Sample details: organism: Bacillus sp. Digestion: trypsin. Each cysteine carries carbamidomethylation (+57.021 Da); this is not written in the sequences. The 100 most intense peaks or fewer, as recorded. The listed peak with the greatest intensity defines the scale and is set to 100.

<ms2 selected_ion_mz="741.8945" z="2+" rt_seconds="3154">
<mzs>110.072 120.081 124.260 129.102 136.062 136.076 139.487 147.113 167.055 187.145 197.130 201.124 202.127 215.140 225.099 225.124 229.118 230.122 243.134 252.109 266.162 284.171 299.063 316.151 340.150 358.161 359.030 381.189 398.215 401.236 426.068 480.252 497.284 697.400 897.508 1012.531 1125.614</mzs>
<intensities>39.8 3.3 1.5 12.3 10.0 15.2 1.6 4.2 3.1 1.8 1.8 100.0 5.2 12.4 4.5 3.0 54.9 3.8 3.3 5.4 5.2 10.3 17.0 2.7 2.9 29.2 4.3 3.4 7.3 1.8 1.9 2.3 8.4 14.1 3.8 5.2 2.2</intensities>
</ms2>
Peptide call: DLELDSLTVVNHK 0.99
Molecular formula: C64H107N17O23
Precursor error: +1.3 ppm
Matched intensity: 84%
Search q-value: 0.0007
Neutral mass: 1481.774 Da
Fragment annotation: a2 at 201.124 | b2 at 229.118 | imm H at 110.072 | b3 at 358.161 | y6 at 697.400 | internal LT at 215.140 | y1-18 at 129.102 | y2 at 284.171 | y4 at 497.284 | y3 at 398.215 | internal NH at 252.109 | y9 at 1012.531 | y2-18 at 266.162 | a2 iso1 at 202.127 | y1 at 147.113 | b2 iso1 at 230.122 | y8 at 897.508 | y3-17 at 381.189 | internal LE at 243.134 | internal LE-18 at 225.124 | b3-18 at 340.150 | internal LDS at 316.151 | y4-17 at 480.252 | y10 at 1125.614 | internal LT-28 at 187.145 | internal LT-18 at 197.130